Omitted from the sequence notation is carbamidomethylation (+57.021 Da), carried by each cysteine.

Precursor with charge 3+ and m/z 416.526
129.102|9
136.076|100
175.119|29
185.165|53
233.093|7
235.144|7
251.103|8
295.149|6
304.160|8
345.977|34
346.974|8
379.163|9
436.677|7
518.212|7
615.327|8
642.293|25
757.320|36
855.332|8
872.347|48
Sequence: IVYDDSNHER (prob. 99%)
Molecular formula: C52H78N16O20
Explained intensity: 77%
Bonds covered: 6 of 9
Species: Solanum lycopersicum
Peak identities: 136.08 immonium Y, 175.12 y1, 185.17 a2, 304.16 y2, 379.16 y6^2, 436.68 y7^2, 518.21 y8^2, 642.29 y5, 757.32 y6, 872.35 y7

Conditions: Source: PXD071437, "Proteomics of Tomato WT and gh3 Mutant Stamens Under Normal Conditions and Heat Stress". The sample is from Solanum lycopersicum. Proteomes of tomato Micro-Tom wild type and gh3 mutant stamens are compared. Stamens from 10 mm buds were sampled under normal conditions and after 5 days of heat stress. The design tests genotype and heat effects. The sample: strain: Micro-Tom; material: stamens from 10 mm floral buds. Digested with trypsin. Acquired on Q Exactive.